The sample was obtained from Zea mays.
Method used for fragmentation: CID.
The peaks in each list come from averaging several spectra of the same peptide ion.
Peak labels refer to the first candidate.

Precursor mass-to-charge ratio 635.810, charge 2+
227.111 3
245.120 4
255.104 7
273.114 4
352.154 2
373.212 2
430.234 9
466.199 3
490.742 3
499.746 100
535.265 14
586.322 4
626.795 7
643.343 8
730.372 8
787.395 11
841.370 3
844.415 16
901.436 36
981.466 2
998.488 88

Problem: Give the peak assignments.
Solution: y3 +PTR 373.21 | y4 +G 430.23 | y6 +GV 586.32 | y7 +G 643.34 | y8 +S 730.37 | y9 +G 787.40 | y10 +G 844.42 | y11 +G 901.44 | y12 +P 998.49 | y12^2+ 499.75 | y13^2+ +A 535.27 | b4 273.11 | b12 841.37 | y12-17 981.47 | y12-18^2+ 490.74 | b4-18 255.10 | b5-18 352.15 | b7-18 466.20 | a4 245.12 | precursor-18^2+ 626.80

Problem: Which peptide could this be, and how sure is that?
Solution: GGSAPGGGSGGVGPTR, confident

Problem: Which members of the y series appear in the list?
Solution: y3, y4, y6, y7, y8, y9, y10, y11, y12 and y13.

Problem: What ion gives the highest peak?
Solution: m/z 499.746 is assigned as y12^2+, that is, the last 12 residues (PGGGSGGVGPTR), charge 2+.

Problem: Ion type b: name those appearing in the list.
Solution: b4 and b12.

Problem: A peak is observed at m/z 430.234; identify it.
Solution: Assignment for m/z 430.234: y4, i.e. the last 4 residues (GPTR), charge 1+.